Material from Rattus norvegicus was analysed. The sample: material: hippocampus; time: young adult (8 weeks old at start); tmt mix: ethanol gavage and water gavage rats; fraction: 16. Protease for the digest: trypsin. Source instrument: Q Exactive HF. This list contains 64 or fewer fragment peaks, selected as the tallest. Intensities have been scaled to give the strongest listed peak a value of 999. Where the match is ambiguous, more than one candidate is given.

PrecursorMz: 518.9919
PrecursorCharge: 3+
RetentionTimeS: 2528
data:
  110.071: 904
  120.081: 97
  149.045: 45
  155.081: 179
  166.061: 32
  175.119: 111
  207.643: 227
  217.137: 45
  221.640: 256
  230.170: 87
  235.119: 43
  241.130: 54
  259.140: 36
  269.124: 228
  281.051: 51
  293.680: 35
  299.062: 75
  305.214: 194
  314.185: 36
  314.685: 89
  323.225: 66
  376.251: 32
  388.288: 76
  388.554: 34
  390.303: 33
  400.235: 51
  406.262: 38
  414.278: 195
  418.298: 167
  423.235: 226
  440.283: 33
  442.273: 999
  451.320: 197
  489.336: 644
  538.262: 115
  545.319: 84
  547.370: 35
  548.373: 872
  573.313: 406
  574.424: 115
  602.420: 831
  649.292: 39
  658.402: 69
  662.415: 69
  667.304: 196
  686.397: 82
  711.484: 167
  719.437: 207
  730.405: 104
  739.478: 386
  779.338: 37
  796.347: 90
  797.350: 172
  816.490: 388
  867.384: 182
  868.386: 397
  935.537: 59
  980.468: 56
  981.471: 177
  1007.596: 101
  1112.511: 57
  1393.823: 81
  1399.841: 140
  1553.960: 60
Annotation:
451.32 → y1
548.37 → y2
662.42 → y3
719.44 → y4
816.49 → y5
418.30 → b1
489.34 → b2
602.42 → b3
739.48 → b4
1007.60 → b7
400.24 → y5-NH3(2+)
390.30 → a1
574.42 → a3
711.48 → a4
155.08 → int. PG
235.12 → int. HP
269.12 → int. PGN
110.07 → H immonium
305.21 → whole tag
Possible identities:
#1 [TMTpro]-LAIHPGNPK[TMTpro] - 99%
Modifications: a TMTpro tag on the N-terminus and a TMTpro tag on K9
Formula: C59[13C]14H121N15[15N]4O17
Theoretical neutral mass: 1553.9539 Da
Error: -0.0 ppm
Intensity explained: 51%
Bonds covered: 8 of 8
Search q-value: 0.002
Observed mass: 1553.954 Da
Residues the ladder does not order: none